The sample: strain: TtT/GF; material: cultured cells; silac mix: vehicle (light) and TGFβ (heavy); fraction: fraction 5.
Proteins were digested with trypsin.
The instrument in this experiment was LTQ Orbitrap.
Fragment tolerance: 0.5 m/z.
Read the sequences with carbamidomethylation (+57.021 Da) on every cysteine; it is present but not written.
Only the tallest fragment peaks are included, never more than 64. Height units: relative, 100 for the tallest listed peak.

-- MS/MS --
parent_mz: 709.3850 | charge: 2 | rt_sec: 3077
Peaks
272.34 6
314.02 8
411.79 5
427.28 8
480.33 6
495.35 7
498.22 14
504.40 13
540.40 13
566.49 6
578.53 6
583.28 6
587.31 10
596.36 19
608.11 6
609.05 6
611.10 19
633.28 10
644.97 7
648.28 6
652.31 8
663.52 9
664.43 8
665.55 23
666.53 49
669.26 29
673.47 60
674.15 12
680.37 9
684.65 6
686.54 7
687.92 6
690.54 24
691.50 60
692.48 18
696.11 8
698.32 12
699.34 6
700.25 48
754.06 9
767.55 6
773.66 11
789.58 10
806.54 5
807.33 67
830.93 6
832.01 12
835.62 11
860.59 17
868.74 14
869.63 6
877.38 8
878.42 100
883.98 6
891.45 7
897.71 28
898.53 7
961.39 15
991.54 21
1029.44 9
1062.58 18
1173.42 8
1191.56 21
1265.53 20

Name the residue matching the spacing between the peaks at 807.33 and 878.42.
Delta = 71.09; match: alanine (A) (residue mass 71.04).

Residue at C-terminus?
Lysine, written K.

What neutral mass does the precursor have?
The m/z less the proton mass (1.00728), all multiplied by 2, is 1416.755 Da.

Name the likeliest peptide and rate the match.
ILEALASSEDVHK[Label:13C(6)], 0.99

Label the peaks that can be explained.
* 878.42 = y8
* 807.33 = y7
* 700.25 = precursor-H2O^2
* 991.54 = y9
* 1191.56 = y11
* 1265.53 = b12
* 596.36 = y11^2
* 1062.58 = y10
* 504.40 = y4
* 540.40 = b5
* 698.32 = b7
* 633.28 = y5
* 680.37 = b7-H2O
* 1029.44 = b10
* 427.28 = b4
* 1173.42 = y11-H2O
* 699.34 = b7 M+1
* 583.28 = a6
* 767.55 = b8-H2O

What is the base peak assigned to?
Identity of m/z 878.42: y8 - the last 8 residues (ASSEDVHK), charge 1+.

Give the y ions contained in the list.
y4, y5, y7, y8, y9, y10 and y11.

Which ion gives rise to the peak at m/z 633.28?
Ion: y5. m/z: 633.28. Corresponds to the last 5 residues (EDVHK), charge 1+.